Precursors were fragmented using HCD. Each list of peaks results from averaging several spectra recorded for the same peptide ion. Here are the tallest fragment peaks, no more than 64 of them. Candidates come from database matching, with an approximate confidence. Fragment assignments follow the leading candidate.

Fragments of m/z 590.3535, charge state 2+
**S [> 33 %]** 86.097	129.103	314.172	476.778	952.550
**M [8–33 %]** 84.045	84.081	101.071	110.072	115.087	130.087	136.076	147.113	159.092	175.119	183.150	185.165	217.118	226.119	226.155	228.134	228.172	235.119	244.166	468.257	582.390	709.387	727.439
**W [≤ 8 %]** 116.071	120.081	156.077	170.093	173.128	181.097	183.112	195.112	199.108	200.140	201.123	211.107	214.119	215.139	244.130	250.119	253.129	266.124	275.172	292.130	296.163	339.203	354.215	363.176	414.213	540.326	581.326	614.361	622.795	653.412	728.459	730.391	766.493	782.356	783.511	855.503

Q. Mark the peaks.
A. 84.081: imm K-NH3, 86.097: imm L/I, 110.072: imm H, 129.103: y1-H2O, 130.087: y1-NH3, 147.113: y1, 159.092: imm W, 200.140: a2, 211.107: b2-NH3, 228.134: b2, 266.124: int(AHG), 414.213: b3, 540.326: y5, 653.412: y6, 766.493: y7

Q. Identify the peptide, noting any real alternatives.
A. LNWLLAHGKK [almost certain]

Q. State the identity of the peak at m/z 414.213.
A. m/z 414.213 is due to b3, that is, the first 3 residues (LNW), charge 1+.

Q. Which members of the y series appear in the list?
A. y1, y5, y6 and y7.